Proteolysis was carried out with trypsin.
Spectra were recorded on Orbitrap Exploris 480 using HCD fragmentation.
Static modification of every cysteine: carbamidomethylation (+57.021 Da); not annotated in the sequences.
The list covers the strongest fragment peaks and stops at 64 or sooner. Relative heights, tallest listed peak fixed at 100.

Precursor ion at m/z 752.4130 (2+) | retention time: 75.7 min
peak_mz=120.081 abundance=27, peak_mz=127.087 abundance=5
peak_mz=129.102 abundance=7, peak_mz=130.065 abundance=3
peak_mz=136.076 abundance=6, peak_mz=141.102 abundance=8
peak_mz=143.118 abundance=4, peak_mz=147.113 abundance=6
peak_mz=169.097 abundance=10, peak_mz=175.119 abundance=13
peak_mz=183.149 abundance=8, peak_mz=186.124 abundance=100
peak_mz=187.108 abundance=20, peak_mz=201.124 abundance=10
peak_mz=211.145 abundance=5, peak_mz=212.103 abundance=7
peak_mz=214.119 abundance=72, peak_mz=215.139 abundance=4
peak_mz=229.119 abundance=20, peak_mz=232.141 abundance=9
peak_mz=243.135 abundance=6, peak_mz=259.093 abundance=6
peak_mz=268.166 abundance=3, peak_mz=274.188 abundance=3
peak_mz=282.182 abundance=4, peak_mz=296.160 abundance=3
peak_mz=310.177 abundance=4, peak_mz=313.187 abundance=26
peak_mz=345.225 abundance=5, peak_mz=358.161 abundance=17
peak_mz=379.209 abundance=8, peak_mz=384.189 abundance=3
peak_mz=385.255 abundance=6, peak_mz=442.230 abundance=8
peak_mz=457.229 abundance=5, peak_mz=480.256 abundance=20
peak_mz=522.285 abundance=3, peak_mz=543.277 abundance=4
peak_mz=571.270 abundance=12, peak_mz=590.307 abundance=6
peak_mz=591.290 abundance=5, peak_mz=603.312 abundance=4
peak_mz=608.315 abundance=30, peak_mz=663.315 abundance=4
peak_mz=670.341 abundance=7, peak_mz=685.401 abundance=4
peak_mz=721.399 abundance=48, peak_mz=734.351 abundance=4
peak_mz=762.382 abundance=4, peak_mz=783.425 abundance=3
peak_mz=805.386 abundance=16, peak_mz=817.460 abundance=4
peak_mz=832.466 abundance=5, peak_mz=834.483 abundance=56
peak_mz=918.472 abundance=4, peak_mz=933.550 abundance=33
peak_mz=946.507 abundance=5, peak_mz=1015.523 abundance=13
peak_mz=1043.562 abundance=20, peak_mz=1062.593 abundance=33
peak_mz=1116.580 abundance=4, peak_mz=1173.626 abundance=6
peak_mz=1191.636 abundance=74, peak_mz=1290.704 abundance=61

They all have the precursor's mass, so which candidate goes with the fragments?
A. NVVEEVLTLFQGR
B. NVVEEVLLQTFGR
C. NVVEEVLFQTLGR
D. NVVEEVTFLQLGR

Answer B: NVVEEVLLQTFGR. How many b and y ions match? 14 for A, 17 for B, 15 for C and 14 for D.

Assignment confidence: almost certain, 99%
Peak labels: 120.08 Imm-F | 175.12 y1 | 186.12 a2 | 201.12 internal-VE-CO | 214.12 b2 | 229.12 internal-VE | 232.14 y2 | 259.09 internal-EE | 296.16 b3-NH3 | 313.19 b3 | 358.16 internal-VEE | 379.21 y3 | 442.23 b4 | 457.23 internal-VVEE | 480.26 y4 | 543.28 a5 | 571.27 b5 | 590.31 y5-H2O | 591.29 y5-NH3 | 608.32 y5 | 670.34 b6 | 721.40 y6 | 783.43 b7 | 817.46 y7-NH3 | 834.48 y7 | 933.55 y8 | 1062.59 y9 | 1173.63 y10-H2O | 1191.64 y10 | 1290.70 y11